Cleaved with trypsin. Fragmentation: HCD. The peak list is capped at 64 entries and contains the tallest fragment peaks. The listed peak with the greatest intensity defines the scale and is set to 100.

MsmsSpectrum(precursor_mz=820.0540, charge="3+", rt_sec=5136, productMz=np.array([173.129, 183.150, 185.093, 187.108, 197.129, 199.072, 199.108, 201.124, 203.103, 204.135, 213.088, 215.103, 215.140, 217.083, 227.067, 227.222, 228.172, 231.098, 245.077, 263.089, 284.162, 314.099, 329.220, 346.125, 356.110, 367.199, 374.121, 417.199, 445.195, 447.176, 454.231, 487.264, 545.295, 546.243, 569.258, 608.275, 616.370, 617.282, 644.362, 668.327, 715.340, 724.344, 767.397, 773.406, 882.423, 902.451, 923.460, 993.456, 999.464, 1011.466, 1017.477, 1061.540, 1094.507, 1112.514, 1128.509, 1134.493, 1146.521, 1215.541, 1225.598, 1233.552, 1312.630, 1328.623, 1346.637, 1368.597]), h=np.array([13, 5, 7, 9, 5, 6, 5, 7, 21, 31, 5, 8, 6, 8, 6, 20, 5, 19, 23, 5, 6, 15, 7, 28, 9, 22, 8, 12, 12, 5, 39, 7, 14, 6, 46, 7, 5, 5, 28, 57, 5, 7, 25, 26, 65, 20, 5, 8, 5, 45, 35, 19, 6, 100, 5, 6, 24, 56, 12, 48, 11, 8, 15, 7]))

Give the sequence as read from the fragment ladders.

The precursor ion at m/z 820.0540 carries charge 3+, so its neutral mass is 2457.140 Da.

y series read C-terminus first; origin at water plus a proton (19.018):
y2 204.135: +185.117 = a gap that could be G + K
y3 367.199: +163.064 = Y
y4 454.231: +87.032 = S
y5 569.258: +115.027 = D
y6 668.327: +99.069 = V
y7 767.397: +99.070 = V
y8 882.423: +115.026 = D
y9 1011.466: +129.043 = E
y10 1112.514: +101.048 = T
y11 1225.598: +113.084 = L/I
y12 1312.630: +87.032 = S
Taking the last y ion from MH+ leaves 1145.52 = a gap, left open

Take a proton (1.007) as the start and read the b series from the N-terminus:
b2 228.172: +227.165 = a gap that could be K + V
b3 329.220: +101.048 = T
b5 545.295: +216.075 = a gap that could be C + L/I, or D + T, or E + S
b6 644.362: +99.067 = V
b7 773.406: +129.044 = E
b8 902.451: +129.045 = E
b9 1017.477: +115.026 = D
b10 1146.521: +129.044 = E
b11 1233.552: +87.031 = S
b12 1346.637: +113.085 = L/I

Partial sequence: <gap 227.165>T<gap 216.075>VEEDESLTEDVVDSY<gap 185.117>. Leu and Ile weigh the same, so both are written L.

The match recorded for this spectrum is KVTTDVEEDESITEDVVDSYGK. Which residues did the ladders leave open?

KV accounts for the 227.165 gap (calc. 227.163).
TD accounts for the 216.075 gap (calc. 216.075).
GK accounts for the 185.117 gap (calc. 185.116).
The peptide's calculated mass is 2457.128 Da.

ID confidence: 99%
Fragment annotation: int(VT-CO) at 173.129 | int(TT-H2O) at 185.093 | y2-NH3 at 187.108 | int(IT-H2O) at 197.129 | int(TD-H2O) at 199.072 | int(VT) at 201.124 | int(TT) at 203.103 | y2 at 204.135 | int(TE-H2O) at 213.088 | int(DV) at 215.103 | int(IT) at 215.140 | int(TD) at 217.083 | int(ED-H2O) at 227.067 | b2 at 228.172 | int(TE) at 231.098 | int(ED) at 245.077 | b3 at 329.220 | int(TED) at 346.125 | int(EED-H2O) at 356.110 | y3 at 367.199 | int(EED) at 374.121 | int(VTTD) at 417.199 | int(TDVE) at 445.195 | y4 at 454.231 | b5 at 545.295 | y5 at 569.258 | b11-H2O²⁺ at 608.275 | a6 at 616.370 | b11²⁺ at 617.282 | b6 at 644.362 | y6 at 668.327 | b13-H2O²⁺ at 715.340 | b13²⁺ at 724.344 | y7 at 767.397 | b7 at 773.406 | y8 at 882.423 | b8 at 902.451 | y9-H2O at 993.456 | b9-H2O at 999.464 | y9 at 1011.466 | b9 at 1017.477 | y10-H2O at 1094.507 | y10 at 1112.514 | b10-H2O at 1128.509 | b10 at 1146.521 | b11-H2O at 1215.541 | y11 at 1225.598 | b11 at 1233.552 | y12 at 1312.630 | b12-H2O at 1328.623 | b12 at 1346.637